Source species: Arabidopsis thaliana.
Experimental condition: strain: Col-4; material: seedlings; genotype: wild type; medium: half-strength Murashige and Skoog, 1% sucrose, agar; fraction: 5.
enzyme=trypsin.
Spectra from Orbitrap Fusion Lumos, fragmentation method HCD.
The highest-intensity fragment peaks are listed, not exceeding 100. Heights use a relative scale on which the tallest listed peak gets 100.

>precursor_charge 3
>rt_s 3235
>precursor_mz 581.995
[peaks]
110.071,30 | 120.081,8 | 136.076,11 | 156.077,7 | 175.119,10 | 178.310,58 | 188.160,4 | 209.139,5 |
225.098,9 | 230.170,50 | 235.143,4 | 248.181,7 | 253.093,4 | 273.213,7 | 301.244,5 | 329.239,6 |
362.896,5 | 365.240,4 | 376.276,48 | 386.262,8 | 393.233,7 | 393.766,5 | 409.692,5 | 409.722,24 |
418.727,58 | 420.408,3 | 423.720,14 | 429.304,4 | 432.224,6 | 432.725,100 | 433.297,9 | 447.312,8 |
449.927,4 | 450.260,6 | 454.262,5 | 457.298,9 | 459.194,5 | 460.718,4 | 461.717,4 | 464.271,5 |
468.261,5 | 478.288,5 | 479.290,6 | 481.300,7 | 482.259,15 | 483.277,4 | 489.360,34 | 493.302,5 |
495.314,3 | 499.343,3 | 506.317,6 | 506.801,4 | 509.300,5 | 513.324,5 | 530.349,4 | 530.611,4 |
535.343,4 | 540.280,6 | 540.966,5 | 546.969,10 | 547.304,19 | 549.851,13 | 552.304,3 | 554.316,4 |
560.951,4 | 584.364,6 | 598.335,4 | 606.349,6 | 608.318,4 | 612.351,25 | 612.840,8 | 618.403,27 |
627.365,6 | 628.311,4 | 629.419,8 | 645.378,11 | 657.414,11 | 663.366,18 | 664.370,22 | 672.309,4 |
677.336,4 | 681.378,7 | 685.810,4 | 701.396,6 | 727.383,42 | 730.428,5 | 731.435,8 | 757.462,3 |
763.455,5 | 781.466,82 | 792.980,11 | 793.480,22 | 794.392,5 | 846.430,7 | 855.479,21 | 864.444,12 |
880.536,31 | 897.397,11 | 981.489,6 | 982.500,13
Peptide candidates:
1. (tmt)-VGPEN(deam)HVYELK(tmt) (0.99)
Share of listed intensity explained: 47%
Bonds covered: 9 of 10
Stretches of unproven order: P3-E4
Peak assignments: 432.725 b(6)++ | 781.466 y(4) | 230.170 whole tag | 376.276 y(1) | 727.383 b(5) | 489.360 y(2) | 880.536 y(5) | 110.071 imm(H) | 618.403 y(3) | 612.351 b(4) | 482.259 b(7)++ | 423.720 b(6)-H2O++ | 864.444 b(6) | 136.076 imm(Y) | 225.098 int(N(deam)H-CO) | 386.262 b(2) | 846.430 b(6)-H2O | 329.239 b(1) | 584.364 a(4) | 509.300 y(6)++ | 301.244 a(1) | 763.455 y(4)-H2O | 253.093 int(N(deam)H) | 628.311 b(9)++